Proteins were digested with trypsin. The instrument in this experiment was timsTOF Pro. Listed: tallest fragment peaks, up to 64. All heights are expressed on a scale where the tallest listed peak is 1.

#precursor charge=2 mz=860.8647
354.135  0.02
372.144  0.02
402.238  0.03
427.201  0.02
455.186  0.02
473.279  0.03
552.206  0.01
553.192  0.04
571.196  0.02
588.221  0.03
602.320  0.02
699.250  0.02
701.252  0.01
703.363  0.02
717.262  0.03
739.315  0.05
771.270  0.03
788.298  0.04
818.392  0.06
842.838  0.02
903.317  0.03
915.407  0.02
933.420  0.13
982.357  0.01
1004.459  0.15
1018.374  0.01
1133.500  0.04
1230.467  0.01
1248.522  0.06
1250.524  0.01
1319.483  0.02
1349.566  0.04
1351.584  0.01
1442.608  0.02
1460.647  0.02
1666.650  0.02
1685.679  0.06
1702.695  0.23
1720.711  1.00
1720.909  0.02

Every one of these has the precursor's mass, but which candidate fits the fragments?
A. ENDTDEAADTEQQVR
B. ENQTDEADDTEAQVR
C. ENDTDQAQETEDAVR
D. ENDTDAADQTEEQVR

B, namely ENQTDEADDTEAQVR.

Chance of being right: 0.99
Fragment ions: 354.135 -> b3-H2O; 372.144 -> b3; 402.238 -> y3; 455.186 -> b4-H2O; 473.279 -> y4; 571.196 -> b5-NH3; 588.221 -> b5; 602.320 -> y5; 699.250 -> b6-H2O; 703.363 -> y6; 717.262 -> b6; 739.315 -> y13++; 771.270 -> b7-NH3; 788.298 -> b7; 818.392 -> y7; 903.317 -> b8; 915.407 -> y8-H2O; 933.420 -> y8; 1004.459 -> y9; 1133.500 -> y10; 1248.522 -> y11; 1319.483 -> b12; 1349.566 -> y12; 1720.711 -> p